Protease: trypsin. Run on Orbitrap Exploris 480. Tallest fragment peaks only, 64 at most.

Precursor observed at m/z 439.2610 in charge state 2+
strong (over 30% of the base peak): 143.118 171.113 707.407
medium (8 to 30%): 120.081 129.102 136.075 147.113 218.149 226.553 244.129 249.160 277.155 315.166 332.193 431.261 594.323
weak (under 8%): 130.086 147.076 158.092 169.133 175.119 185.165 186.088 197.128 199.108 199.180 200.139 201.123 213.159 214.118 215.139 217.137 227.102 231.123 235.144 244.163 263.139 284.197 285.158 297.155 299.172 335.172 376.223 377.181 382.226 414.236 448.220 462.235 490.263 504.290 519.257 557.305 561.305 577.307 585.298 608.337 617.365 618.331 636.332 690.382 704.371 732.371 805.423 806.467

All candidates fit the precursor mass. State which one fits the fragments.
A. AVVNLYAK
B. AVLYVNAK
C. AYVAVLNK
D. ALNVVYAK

B
Number of matched b and y ions: 6 for A, 8 for B, 4 for C and 4 for D.

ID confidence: very high
Peak assignments:
147.113	y1 +K
218.149	y2 +A
332.193	y3 +N
431.261	y4 +V
594.323	y5 +Y
707.407	y6 +L
171.113	b2 +AV
284.197	b3 +L
129.102	y1-H2O
130.086	y1-NH3
200.139	y2-H2O
201.123	y2-NH3
315.166	y3-NH3
414.236	y4-NH3
690.382	y6-NH3
143.118	a2
158.092	NA-CO internal
185.165	VL-CO internal
186.088	NA internal
213.159	VL internal
214.118	VN internal
235.144	YV-CO internal
249.160	LY-CO internal
263.139	YV internal
277.155	LY internal
285.158	VNA internal
376.223	VLY internal
377.181	YVN internal
448.220	YVNA internal
490.263	LYVN internal
136.075	imm Y